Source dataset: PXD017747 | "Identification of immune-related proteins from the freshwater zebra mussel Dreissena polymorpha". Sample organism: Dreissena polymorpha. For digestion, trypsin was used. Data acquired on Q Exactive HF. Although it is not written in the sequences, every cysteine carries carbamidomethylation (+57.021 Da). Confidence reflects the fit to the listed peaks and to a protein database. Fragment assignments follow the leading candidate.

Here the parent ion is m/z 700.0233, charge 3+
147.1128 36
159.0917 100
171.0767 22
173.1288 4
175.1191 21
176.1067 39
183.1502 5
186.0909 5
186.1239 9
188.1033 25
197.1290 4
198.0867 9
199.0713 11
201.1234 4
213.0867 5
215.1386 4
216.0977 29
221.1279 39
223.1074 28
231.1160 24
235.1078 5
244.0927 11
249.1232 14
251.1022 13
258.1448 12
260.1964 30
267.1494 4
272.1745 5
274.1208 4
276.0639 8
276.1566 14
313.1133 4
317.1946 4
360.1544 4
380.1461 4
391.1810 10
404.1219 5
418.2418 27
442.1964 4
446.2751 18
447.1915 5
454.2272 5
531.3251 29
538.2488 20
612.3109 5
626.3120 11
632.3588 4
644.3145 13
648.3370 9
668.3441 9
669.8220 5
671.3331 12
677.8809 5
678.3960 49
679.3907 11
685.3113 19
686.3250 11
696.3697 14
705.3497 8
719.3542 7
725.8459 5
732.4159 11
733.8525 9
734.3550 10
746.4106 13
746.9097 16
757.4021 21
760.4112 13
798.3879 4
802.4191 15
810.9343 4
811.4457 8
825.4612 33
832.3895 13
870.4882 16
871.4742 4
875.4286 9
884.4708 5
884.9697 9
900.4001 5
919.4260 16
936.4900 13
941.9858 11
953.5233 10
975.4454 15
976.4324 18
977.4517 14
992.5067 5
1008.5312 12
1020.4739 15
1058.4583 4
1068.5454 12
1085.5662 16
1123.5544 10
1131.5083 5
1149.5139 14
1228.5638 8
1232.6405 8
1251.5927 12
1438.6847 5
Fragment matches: y1 (147.11), W immonium (159.09), a2 (188.10), b2-H2O (198.09), b2-NH3 (199.07), b2 (216.10), y2 (260.20), b3-H2O (313.11), y3 (446.28), internal PLDQ (454.23), b10²⁺ (612.31), y4 (632.36), b11²⁺ (669.82), y10²⁺ (677.88), b12²⁺ (733.85), b12²⁺ isotope (734.36), y11²⁺ (746.41), y11²⁺ isotope (746.91), y5 (760.41), y12-NH3²⁺ (802.42), y12²⁺ (810.93), y6 (875.43), y13²⁺ (884.47), y13²⁺ isotope (884.97), b7 (900.40), y14²⁺ (941.99), y15²⁺ (992.51), y8-NH3 (1068.55), y8 (1085.57)
Peptide call: NTDFEHRLPLDQWWLK - near certain, 99%
Elemental formula: C98H140N26O26; Mass error: +2.3 ppm; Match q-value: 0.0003
Likely interfering peptide: GKLCGGALLCDQFFITAAR (3+), giving y1 (175.12), b2 (186.12), y3 (317.19), y4 (418.24), y5 (531.33), b7 (644.31), y6 (678.40), b8 (757.40), y7 (825.46), b9 (870.49), y8 (953.52)